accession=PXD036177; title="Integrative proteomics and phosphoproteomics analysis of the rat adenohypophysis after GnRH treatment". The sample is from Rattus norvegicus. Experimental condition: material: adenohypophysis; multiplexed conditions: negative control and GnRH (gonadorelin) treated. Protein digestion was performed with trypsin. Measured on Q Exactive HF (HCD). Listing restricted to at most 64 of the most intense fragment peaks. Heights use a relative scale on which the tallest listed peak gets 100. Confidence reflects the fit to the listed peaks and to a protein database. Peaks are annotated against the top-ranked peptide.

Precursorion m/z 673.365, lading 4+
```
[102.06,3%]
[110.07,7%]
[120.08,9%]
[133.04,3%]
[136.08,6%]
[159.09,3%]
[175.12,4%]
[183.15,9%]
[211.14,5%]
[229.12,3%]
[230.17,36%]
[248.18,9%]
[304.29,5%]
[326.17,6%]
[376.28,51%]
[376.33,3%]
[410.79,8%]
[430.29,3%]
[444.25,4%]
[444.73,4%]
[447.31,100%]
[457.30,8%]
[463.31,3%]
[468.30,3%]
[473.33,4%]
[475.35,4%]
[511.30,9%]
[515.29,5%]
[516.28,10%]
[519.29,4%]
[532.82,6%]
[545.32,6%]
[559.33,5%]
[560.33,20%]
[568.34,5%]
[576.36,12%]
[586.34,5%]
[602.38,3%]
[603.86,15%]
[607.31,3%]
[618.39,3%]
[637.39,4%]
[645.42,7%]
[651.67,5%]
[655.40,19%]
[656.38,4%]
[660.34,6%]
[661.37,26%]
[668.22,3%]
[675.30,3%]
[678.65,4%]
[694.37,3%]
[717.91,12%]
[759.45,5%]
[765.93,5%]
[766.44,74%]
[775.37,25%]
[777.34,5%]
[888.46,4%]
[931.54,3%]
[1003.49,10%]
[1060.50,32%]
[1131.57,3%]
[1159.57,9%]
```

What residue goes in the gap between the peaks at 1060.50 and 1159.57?
The separation is 99.07, consistent with valine (V) at residue mass 99.07.

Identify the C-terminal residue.
That is lysine (K).

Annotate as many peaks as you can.
102.06: immonium E; 183.15: internal PL-CO; 211.14: internal PL; 229.12: internal LD; 230.17: intact tag; 326.17: internal PLD; 376.28: y(1)+; 410.79: y(3)++; 430.29: b(2)+; 468.30: y(4)++; 511.30: y(10)+++; 532.82: y(5)++; 545.32: b(3)+; 559.33: y(6)-H2O++; 568.34: y(6)++; 603.86: y(7)++; 660.34: b(4)+; 661.37: y(8)++; 717.91: y(9)++; 766.44: y(10)++; 775.37: b(5)+; 888.46: b(6)+; 1003.49: b(7)+; 1060.50: b(8)+; 1131.57: a(9)+; 1159.57: b(9)+

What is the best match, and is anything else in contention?
1. (+229.16)-SLDDDLDGVPLDAAEDSK(+229.16)K(+229.16) (prob. 99%)

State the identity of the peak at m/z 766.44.
The peak at m/z 766.44 is assigned to y(10)++, which represents the last 10 residues (PLDAAEDSKK), charge 2+.

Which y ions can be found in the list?
y1, y3, y4, y5, y6, y7, y8, y9 and y10.

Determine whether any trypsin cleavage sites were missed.
Count: 1. Location: after K18.